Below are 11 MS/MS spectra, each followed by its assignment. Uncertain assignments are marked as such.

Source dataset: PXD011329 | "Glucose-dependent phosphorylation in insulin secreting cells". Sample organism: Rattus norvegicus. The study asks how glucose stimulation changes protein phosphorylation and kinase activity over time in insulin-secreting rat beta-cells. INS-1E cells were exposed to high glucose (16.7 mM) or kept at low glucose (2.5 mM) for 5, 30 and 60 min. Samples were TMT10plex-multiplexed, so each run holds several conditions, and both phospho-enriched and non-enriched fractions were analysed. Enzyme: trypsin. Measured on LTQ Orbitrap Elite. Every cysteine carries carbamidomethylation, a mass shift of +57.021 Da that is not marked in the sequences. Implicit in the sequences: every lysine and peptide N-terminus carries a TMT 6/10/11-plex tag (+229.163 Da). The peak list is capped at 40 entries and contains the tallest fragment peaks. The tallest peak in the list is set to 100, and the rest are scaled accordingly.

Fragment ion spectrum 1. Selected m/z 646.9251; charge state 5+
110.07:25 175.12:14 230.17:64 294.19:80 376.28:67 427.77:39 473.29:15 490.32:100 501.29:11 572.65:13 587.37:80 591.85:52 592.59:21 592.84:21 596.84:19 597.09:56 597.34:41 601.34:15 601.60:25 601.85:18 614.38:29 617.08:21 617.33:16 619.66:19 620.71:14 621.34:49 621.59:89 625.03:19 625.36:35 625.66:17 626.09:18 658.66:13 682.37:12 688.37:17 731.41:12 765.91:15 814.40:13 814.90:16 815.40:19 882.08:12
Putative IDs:
- DLTEHKPSTSSHNLGPSDDS(ph)PNK [25%]
- DLTEHKPSTS(ph)SHNLGPSDDSPNK [10%]
- DLTEHKPSTSS(ph)HNLGPSDDSPNK [10%]
- DLTEHKPS(ph)TSSHNLGPSDDSPNK [10%]
Too few site-determining ions to place the modification firmly.
Matched peaks under the best match: {"110.07": "Imm-H", "230.17": "intact tag", "294.19": "y3^2", "376.28": "y1", "473.29": "y2-NH3", "490.32": "y2", "587.37": "y3", "591.85": "b6^2", "688.37": "b4", "882.08": "b20^3"}

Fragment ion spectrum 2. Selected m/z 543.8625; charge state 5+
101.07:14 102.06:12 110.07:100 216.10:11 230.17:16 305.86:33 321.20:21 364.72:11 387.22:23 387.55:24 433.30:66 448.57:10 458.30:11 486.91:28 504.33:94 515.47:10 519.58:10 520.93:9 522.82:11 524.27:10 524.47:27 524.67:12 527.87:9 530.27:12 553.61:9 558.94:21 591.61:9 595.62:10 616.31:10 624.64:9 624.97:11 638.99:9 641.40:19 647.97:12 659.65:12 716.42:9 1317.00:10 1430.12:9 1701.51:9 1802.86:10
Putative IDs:
- GRKDEDS(ph)DDESQSSHAGK [50%]
- GRKDEDSDDES(ph)QSSHAGK [30%]
- GRKDEDSDDESQS(ph)SHAGK [15%]
Too few site-determining ions to place the modification firmly.
Matched peaks under the best match: {"101.07": "Imm-Q", "102.06": "Imm-E", "110.07": "Imm-H", "216.10": "int(SQ)", "230.17": "intact tag", "305.86": "b4^3", "321.20": "y4^2", "364.72": "y5^2", "387.22": "b6^3", "387.55": "b6^3 13C", "433.30": "y2", "458.30": "b4^2", "504.33": "y3", "519.58": "b9^3", "522.82": "b5^2", "524.27": "p-H3PO4^5", "524.47": "p-H3PO4^5 13C", "524.67": "p-H3PO4^5 13C2", "591.61": "b11^3", "641.40": "y4", "1802.86": "b12-H3PO4"}

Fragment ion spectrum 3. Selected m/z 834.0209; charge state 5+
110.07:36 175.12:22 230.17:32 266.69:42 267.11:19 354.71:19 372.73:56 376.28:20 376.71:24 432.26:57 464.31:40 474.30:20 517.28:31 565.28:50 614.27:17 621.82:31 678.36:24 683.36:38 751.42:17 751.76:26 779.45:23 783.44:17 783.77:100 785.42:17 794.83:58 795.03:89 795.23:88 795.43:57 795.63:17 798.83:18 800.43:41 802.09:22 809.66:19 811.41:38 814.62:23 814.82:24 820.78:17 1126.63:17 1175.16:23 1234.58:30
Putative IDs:
- TGEPS(ph)PPHDILHEPPDIVS(ph)DDEKDHGKK [90%]
Chemical formula: C165[13C]16H287N41[15N]4O62P2
Explained intensity: 29%
Species: Rattus norvegicus
Matched peaks: {"110.07": "Imm-H", "230.17": "intact tag", "376.28": "y1", "464.31": "y4^2", "517.28": "b3", "565.28": "b9-H3PO4^2", "614.27": "b9^2", "621.82": "b10-H3PO4^2", "678.36": "b11-H3PO4^2", "683.36": "b5-H3PO4", "811.41": "b13-H3PO4^2", "1126.63": "y14-H3PO4^2", "1175.16": "y15-H3PO4^2"}

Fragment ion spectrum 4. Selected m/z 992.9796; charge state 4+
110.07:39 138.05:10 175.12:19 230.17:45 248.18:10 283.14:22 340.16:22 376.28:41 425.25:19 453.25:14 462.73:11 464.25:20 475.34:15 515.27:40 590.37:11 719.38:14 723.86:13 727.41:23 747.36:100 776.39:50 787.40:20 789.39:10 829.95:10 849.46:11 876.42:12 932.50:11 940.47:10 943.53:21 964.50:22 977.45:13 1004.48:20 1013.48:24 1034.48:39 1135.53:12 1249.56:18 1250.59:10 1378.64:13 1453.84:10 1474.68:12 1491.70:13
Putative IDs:
- SES(ph)PKELQNPM(ox)TEPGQGILENTGTEPGETSTR [70%]
- S(ph)ESPKELQNPM(ox)TEPGQGILENTGTEPGETSTR [20%]
Too few site-determining ions to place the modification firmly.
Species: Rattus norvegicus
Matched peaks under the best match: {"175.12": "y1", "230.17": "intact tag", "283.14": "int(PGQ)", "340.16": "int(QNP)", "453.25": "int(LQNP)", "464.25": "y4", "515.27": "b3-H3PO4", "719.38": "b8^2", "727.41": "b9-H3PO4^2", "747.36": "y7", "776.39": "b9^2", "876.42": "y8", "964.50": "b13-H3PO4^2", "977.45": "y9", "1004.48": "b13-H2O^2", "1013.48": "b13^2", "1034.48": "y10", "1135.53": "y11", "1249.56": "y12", "1378.64": "y26-NH3^2", "1474.68": "y14-NH3", "1491.70": "y14"}

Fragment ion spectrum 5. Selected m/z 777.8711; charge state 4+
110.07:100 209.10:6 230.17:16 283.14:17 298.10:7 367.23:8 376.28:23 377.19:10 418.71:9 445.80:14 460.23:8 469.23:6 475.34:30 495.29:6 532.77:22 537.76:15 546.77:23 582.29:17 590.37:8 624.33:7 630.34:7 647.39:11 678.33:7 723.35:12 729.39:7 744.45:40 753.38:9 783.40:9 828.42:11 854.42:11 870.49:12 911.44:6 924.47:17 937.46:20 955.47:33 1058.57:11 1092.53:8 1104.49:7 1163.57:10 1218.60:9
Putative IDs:
- HQEETTHAPGQPLHCSTGS(ph)PGDVK [98%]
Chemical formula: C122[13C]8H205N36[15N]2O46PS
Explained intensity: 91%
Matched peaks: {"110.07": "Imm-H", "209.10": "int(HA)", "230.17": "intact tag", "283.14": "int(PGQ)", "298.10": "int(HC)", "367.23": "b1", "376.28": "y1", "377.19": "b4^2", "418.71": "b5-H2O^2", "469.23": "b6-H2O^2", "475.34": "y2", "495.29": "b2", "537.76": "b7-H2O^2", "546.77": "b7^2", "582.29": "b8^2", "590.37": "y3", "624.33": "b3", "630.34": "int(PGQPLH)", "647.39": "y4", "678.33": "y11-H3PO4^2", "723.35": "b11^2", "744.45": "y5", "753.38": "b4", "783.40": "y13-H3PO4^2", "828.42": "b13^2", "854.42": "b5", "870.49": "y7-H3PO4", "911.44": "y6", "924.47": "y16-H3PO4^2", "937.46": "b6-H2O", "955.47": "b6", "1058.57": "y9-H3PO4", "1092.53": "b7", "1163.57": "b8", "1218.60": "y10-H3PO4"}

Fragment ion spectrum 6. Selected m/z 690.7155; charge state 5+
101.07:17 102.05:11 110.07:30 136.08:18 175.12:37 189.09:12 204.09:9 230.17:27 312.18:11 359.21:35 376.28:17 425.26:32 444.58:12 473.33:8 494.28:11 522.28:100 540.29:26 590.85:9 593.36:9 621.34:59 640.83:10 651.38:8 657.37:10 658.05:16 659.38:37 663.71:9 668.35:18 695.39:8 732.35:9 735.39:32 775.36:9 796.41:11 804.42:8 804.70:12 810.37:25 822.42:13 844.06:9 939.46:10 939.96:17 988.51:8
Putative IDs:
- EYVNSTS(ph)EESHDEDEIRPVQQQDLHR [40%]
- EYVNSTSEES(ph)HDEDEIRPVQQQDLHR [35%]
- EYVNST(ph)SEESHDEDEIRPVQQQDLHR [15%]
Too few site-determining ions to place the modification firmly.
Species: Rattus norvegicus
Matched peaks under the best match: {"101.07": "Imm-Q", "102.05": "Imm-E", "110.07": "Imm-H", "136.08": "Imm-Y", "175.12": "y1", "189.09": "int(ST)", "230.17": "intact tag", "312.18": "y2", "359.21": "b1", "425.26": "y3", "494.28": "a2", "522.28": "b2", "540.29": "y4", "621.34": "b3", "668.35": "y5", "695.39": "y11^2", "735.39": "b4", "796.41": "y6", "822.42": "b5", "939.46": "y15^2", "939.96": "y15^2 13C"}

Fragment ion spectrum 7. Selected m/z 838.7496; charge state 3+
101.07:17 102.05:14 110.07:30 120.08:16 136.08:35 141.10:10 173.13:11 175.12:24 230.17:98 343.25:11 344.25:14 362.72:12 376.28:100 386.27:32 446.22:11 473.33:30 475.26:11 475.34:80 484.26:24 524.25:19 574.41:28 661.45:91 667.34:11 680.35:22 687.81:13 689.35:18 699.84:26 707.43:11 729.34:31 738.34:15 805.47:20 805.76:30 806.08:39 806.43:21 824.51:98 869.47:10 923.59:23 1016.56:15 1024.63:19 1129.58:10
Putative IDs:
- RPTS(ph)AS(ph)SSPTETVYSVVK [45%]
- RPT(ph)SAS(ph)SSPTETVYSVVK [20%]
- RPTS(ph)ASSS(ph)PTETVYSVVK [15%]
- RPT(ph)SASSS(ph)PTETVYSVVK [5%]
Too few site-determining ions to place the modification firmly.
Species: Rattus norvegicus
Matched peaks under the best match: {"102.05": "Imm-E", "136.08": "Imm-Y", "230.17": "intact tag", "362.72": "b5-H3PO4^2", "376.28": "y1", "386.27": "b1", "446.22": "b6-H3PO4^2", "475.34": "y2", "574.41": "y3", "661.45": "y4", "824.51": "y5", "1024.63": "y7"}

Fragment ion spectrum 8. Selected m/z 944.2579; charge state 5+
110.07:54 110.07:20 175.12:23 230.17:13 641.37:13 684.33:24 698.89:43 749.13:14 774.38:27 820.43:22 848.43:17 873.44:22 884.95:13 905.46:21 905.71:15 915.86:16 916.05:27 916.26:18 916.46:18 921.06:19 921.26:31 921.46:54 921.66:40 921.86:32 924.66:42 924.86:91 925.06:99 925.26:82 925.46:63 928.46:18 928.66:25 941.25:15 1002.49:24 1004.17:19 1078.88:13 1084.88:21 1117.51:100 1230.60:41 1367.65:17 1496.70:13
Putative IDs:
- KELNSNHDGADETS(ph)EKEQQEAIEHIDEVQNEIDR [65%]
- KELNSNHDGADET(ph)SEKEQQEAIEHIDEVQNEIDR [25%]
Too few site-determining ions to place the modification firmly.
Matched peaks under the best match: {"110.07": "Imm-H", "641.37": "b7^2", "684.33": "y11^2", "698.89": "b8^2", "774.38": "y6", "820.43": "b11^2", "873.44": "y7", "884.95": "b12^2", "924.66": "p-H3PO4^5", "924.86": "p-H3PO4^5 13C", "925.06": "p-H3PO4^5 13C2", "925.26": "p-H3PO4^5 13C3", "1002.49": "y8", "1117.51": "y9", "1230.60": "y10", "1367.65": "y11", "1496.70": "y12"}

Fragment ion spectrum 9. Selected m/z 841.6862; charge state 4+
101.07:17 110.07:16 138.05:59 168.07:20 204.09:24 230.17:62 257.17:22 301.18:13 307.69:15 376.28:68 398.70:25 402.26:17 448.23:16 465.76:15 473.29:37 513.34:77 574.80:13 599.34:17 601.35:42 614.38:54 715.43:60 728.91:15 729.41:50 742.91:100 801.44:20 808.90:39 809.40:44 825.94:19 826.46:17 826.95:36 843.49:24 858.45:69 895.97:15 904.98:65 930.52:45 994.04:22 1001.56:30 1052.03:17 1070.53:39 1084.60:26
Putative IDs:
- ATAQQEPDGKPASS(ph)PVIM(ox)ASQTTHK [80%]
- ATAQQEPDGKPAS(ph)SPVIM(ox)ASQTTHK [15%]
Too few site-determining ions to place the modification firmly.
Species: Rattus norvegicus
Matched peaks under the best match: {"101.07": "Imm-Q", "110.07": "Imm-H", "230.17": "intact tag", "257.17": "y2^2", "307.69": "y3^2", "376.28": "y1", "402.26": "b2", "465.76": "y6^2", "473.29": "b3", "513.34": "y2", "574.80": "y8^2", "601.35": "b4", "614.38": "y3", "715.43": "y4", "729.41": "b5", "742.91": "b10^2", "826.46": "y5-NH3", "826.95": "b12^2", "843.49": "y5", "858.45": "b6", "904.98": "b14-H3PO4^2", "930.52": "y6", "1001.56": "y7", "1052.03": "b16^2", "1070.53": "b8", "1084.60": "y8-CH4SO"}

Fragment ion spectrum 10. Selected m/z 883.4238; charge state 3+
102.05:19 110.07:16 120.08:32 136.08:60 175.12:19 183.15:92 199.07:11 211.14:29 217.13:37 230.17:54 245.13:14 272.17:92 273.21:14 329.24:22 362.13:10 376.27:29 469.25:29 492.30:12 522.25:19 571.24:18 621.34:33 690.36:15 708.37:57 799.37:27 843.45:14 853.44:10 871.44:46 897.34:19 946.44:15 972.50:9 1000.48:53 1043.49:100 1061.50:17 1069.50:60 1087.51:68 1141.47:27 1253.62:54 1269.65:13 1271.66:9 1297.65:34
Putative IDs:
- VYESYESPLPIPFSQDQS(ph)PR [99%]
Chemical formula: C114[13C]4H176N26[15N]O40P
Explained intensity: 91%
Species: Rattus norvegicus
Matched peaks: {"102.05": "Imm-E", "120.08": "Imm-F", "136.08": "Imm-Y", "175.12": "y1", "183.15": "int(PL-CO)", "211.14": "int(PL)", "217.13": "int(PF-CO)", "230.17": "intact tag", "245.13": "int(PF)", "272.17": "y2", "329.24": "b1", "469.25": "y4-H3PO4", "492.30": "b2", "522.25": "y9-H3PO4^2", "571.24": "y9^2", "621.34": "b3", "690.36": "b4-H2O", "708.37": "b4", "799.37": "y7-H3PO4", "843.45": "a5", "871.44": "b5", "897.34": "y7", "946.44": "y8-H3PO4", "1000.48": "b6", "1043.49": "y9-H3PO4", "1069.50": "b7-H2O", "1087.51": "b7", "1141.47": "y9", "1253.62": "y11-H3PO4", "1269.65": "a9", "1297.65": "b9"}

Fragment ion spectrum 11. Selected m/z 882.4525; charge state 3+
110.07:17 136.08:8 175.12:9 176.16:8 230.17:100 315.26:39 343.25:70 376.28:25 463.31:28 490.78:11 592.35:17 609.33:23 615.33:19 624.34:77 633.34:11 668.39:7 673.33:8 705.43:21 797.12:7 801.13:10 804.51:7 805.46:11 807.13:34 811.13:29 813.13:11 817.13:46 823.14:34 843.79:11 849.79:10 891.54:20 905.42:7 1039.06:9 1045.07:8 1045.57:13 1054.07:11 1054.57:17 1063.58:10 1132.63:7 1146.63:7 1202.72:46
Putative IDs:
- LPNNS(ph)SRPST(ph)PTISVLESK [35%]
- LPNNSS(ph)RPST(ph)PTISVLESK [25%]
- LPNNS(ph)SRPS(ph)TPTISVLESK [20%]
- LPNNSS(ph)RPS(ph)TPTISVLESK [15%]
Too few site-determining ions to place the modification firmly.
Species: Rattus norvegicus
Matched peaks under the best match: {"230.17": "intact tag", "315.26": "a1", "343.25": "b1", "376.28": "y1", "463.31": "y2", "490.78": "b7-H3PO4^2", "592.35": "y3", "668.39": "b4", "673.33": "b10-H3PO4^2", "705.43": "y4", "804.51": "y5", "849.79": "p-H3PO4^3", "891.54": "y6", "1202.72": "y9"}